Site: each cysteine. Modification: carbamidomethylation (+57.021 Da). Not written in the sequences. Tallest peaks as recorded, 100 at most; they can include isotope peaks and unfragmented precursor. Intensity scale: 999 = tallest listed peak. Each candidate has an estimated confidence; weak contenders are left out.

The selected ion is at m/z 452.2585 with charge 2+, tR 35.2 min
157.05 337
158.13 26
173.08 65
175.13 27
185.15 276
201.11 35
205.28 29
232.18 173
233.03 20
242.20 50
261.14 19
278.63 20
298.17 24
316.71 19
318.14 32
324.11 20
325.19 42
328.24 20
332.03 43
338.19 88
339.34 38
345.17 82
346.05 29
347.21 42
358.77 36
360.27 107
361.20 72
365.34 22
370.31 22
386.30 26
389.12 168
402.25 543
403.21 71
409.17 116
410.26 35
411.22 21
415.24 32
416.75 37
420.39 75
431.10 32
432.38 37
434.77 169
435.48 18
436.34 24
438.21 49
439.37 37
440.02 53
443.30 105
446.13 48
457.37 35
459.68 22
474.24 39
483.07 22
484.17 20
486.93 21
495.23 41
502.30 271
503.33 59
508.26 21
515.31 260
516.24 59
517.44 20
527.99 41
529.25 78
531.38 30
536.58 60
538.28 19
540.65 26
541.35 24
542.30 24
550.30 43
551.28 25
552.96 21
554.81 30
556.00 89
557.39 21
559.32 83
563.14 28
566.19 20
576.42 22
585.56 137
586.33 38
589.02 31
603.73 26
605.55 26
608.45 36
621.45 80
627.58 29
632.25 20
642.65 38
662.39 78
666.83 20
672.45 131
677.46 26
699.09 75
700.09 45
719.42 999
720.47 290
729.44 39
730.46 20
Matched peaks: y(1) (175.13) | y(2) (232.18) | y(3) (345.17) | y(4) (402.25) | y(5) (515.31) | y(6) (662.39) | y(7) (719.42) | y(7)++ (360.27) | b(2) (185.15) | b(3) (242.20) | b(4) (389.12) | b(5) (502.30) | b(6) (559.32) | b(7) (672.45) | b(8) (729.44) | b(6)-H2O (541.35) | a(2) or y(1)-H2O (157.05) | parent-H2O++ (443.30) | y(4) M+1 (403.21) | b(5) M+1 (503.33) | y(5) M+1 (516.24) | y(7) M+1 (720.47) | b(8) M+1 (730.46)
Plausible peptides:
- AIGM(ox)IGLGR | 99%
Chemical formula: C38H70N12O11S
Calculated monoisotopic mass: 902.5008 Da
Precursor error: +1.9 ppm
Intensity explained: 58%
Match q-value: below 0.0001
Precursor neutral mass: 902.502 Da

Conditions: The sample derives from Cutibacterium granulosum DSM 20700. Digestion protease: trypsin. Note that the data were acquired on Orbitrap Fusion Lumos with CID fragmentation. Expect fragment mass errors of up to 0.5 m/z.